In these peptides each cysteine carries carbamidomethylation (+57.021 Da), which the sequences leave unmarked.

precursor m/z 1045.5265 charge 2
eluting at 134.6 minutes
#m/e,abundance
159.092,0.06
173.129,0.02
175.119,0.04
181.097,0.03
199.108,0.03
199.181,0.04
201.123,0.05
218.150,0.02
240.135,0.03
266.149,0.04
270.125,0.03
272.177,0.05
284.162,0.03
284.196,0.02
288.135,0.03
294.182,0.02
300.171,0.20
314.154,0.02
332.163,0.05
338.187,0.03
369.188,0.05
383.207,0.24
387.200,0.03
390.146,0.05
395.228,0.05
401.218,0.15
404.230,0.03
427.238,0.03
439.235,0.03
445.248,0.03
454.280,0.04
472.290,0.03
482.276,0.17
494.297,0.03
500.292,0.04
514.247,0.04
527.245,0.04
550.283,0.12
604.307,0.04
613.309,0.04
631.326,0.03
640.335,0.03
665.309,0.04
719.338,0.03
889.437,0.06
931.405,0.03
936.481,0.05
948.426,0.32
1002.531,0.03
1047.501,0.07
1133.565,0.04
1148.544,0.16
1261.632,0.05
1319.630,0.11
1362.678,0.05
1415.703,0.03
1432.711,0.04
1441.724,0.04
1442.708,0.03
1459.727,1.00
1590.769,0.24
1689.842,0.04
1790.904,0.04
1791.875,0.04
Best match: LWTVMPTITVPGEDMMLR
Chance of being right: 99%
Formula: C93H152N22O26S3
Theoretical neutral mass: 2089.0410 Da
Precursor mass error: -1.2 ppm
Matched intensity: 75%
Bonds covered: 12 of 17
Protein: Rhamnosyl transferase (SPO3503, Q5LMR0)
Stretches of unproven order: L1-W2, P11-E13, M15-L17
Fragment annotation: {"W immonium": 159.09, "internal-TV-CO": 173.13, "y1": 175.12, "internal-PT-H2O": 181.10, "internal-PT": 199.11, "internal-TV": 201.12, "internal-WT-H2O": 270.13, "a2": 272.18, "internal-WT": 288.14, "b2": 300.17, "internal-TVM-H2O": 314.15, "internal-TVM": 332.16, "b3-H2O": 383.21, "internal-WTV": 387.20, "b3": 401.22, "a4": 472.29, "b4-H2O": 482.28, "b4": 500.29, "y4": 550.28, "b5": 631.33, "y5": 665.31, "y8-NH3": 931.41, "y8": 948.43, "y9": 1047.50, "y10": 1148.54, "y11": 1261.63, "y12": 1362.68, "y13-H2O": 1441.72, "y13-NH3": 1442.71, "y13": 1459.73, "y14": 1590.77, "y15": 1689.84, "y16": 1790.90}
Likely also present: ILGSEGTLGEMLGLDAEWAK (2+), giving y2 218.15, b3 284.20, y3 404.23, y5 604.31, y6 719.34, y8 889.44, y9 1002.53, y10 1133.57, y12 1319.63, y13 1432.71

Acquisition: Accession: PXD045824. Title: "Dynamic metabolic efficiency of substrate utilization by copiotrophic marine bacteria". Species listed for the study: Alteromonas macleodii and Ruegeria pomeroyi DSS-3. The digestion used trypsin. Spectra were acquired on Orbitrap Fusion.